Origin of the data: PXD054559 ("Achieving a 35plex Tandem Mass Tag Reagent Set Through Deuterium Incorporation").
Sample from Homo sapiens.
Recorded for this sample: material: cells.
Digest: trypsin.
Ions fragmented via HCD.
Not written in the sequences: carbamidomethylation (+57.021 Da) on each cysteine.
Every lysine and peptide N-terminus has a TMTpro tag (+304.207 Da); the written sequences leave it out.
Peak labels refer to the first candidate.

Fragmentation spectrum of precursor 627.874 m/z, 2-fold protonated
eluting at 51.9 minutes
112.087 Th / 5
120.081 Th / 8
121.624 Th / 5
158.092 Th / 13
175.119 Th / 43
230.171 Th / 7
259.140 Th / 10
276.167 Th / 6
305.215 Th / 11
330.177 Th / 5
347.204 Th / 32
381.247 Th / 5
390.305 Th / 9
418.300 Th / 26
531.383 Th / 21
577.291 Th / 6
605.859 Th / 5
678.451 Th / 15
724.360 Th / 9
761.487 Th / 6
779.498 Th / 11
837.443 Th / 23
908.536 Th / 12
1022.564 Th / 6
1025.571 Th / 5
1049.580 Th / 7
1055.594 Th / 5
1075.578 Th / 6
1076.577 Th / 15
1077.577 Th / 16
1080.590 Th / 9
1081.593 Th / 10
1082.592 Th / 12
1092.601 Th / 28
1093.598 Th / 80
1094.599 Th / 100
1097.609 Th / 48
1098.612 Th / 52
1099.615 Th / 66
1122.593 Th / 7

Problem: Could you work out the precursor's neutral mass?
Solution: In daltons, 1253.733, from (m/z − 1.00728) × 2.

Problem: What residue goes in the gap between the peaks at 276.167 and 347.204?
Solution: The spacing comes out at 71.037. That corresponds to alanine (A), residue mass 71.037.

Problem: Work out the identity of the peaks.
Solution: 112.087 [imm. R-NH3], 120.081 [imm. F], 158.092 [y1-NH3], 175.119 [y1], 259.140 [y2-NH3], 276.167 [y2], 305.215 [cleaved tag], 330.177 [y3-NH3], 347.204 [y3], 390.305 [a1], 418.300 [b1], 531.383 [b2], 577.291 [y5], 678.451 [b3], 724.360 [y6], 761.487 [b4-H2O], 779.498 [b4], 837.443 [y7], 908.536 [b5]

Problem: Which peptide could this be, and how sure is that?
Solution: ILFTEATR
Est. probability: 99%

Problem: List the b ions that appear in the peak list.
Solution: b1, b2, b3, b4 and b5.